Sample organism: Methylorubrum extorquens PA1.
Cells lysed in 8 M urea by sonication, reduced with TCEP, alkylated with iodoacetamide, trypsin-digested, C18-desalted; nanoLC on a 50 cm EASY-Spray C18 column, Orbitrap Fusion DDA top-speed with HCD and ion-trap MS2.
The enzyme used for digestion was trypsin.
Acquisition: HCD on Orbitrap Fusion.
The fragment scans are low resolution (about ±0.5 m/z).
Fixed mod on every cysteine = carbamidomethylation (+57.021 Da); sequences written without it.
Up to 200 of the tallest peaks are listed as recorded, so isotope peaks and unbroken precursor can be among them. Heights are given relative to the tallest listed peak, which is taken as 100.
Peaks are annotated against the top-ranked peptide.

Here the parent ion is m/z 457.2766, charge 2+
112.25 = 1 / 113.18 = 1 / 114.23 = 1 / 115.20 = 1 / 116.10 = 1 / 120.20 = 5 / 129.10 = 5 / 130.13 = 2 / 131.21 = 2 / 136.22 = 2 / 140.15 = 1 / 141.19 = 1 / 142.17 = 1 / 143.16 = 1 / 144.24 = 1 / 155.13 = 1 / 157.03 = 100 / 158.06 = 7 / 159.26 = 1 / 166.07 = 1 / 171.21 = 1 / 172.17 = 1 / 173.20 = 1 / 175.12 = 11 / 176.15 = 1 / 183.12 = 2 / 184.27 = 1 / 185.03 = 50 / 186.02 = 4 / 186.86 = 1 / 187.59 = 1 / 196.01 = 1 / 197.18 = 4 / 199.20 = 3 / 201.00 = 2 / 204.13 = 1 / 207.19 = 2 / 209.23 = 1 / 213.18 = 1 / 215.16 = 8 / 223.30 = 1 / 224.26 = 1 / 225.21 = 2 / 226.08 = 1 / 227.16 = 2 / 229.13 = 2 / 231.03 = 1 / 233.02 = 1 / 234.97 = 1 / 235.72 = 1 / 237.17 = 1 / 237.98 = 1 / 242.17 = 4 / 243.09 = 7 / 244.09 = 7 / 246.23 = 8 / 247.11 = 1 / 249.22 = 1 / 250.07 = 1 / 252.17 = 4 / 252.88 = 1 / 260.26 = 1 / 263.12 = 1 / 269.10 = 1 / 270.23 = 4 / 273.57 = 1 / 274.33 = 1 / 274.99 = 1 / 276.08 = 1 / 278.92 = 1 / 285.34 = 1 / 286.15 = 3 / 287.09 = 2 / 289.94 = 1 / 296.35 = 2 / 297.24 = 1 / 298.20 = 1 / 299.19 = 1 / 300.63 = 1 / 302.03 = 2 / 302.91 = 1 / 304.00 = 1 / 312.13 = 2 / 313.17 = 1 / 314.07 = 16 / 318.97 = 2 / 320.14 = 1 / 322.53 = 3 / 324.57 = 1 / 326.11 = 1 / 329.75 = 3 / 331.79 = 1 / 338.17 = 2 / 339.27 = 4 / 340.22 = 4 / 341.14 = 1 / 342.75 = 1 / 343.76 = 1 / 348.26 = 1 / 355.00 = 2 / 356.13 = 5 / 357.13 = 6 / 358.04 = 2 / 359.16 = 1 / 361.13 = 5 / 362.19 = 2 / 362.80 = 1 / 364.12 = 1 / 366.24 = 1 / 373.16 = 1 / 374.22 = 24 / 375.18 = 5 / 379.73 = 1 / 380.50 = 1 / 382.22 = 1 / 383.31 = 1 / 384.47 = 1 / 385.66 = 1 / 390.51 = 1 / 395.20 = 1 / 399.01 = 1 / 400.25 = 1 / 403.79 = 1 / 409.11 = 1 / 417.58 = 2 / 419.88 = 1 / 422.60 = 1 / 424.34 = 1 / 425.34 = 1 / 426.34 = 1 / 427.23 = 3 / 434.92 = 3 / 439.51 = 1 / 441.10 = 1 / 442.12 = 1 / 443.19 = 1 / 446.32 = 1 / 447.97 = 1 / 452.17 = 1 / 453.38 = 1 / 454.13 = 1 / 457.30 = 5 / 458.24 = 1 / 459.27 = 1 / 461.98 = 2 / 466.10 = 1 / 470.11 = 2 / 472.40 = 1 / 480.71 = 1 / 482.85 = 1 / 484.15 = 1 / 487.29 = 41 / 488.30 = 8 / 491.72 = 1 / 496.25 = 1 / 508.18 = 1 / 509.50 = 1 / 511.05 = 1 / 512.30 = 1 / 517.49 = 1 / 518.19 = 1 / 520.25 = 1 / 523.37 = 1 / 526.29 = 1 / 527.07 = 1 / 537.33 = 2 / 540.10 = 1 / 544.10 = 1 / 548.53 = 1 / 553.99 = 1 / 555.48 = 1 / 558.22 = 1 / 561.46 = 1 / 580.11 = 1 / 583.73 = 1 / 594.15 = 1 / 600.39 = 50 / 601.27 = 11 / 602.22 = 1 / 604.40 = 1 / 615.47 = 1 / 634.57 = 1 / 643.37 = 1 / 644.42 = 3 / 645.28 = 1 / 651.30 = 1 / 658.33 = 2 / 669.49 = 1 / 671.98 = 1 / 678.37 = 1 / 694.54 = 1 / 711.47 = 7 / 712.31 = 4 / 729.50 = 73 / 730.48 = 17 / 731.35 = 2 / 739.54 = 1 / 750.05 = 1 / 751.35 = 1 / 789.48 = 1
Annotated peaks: 157.03 -> a2 or y1-H2O; 729.50 -> y6; 600.39 -> y5; 185.03 -> b2; 487.29 -> y4; 374.22 -> y3; 730.48 -> y6 isotope; 314.07 -> b3; 175.12 -> y1; 601.27 -> y5 isotope; 488.30 -> y4 isotope; 246.23 -> y2; 375.18 -> y3 isotope; 427.23 -> b4; 286.15 -> a3
Leading candidate: ALELIQAR, probability 99%
Chemical formula: C40H72N12O12
Calculated monoisotopic mass: 912.5393 Da
Mass error: -0.7 ppm
Share of listed intensity explained: 61%
Cleavages seen: 6 of 7
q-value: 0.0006
Neutral mass: 912.539 Da
Order not fixed by the main ion series: A1-L2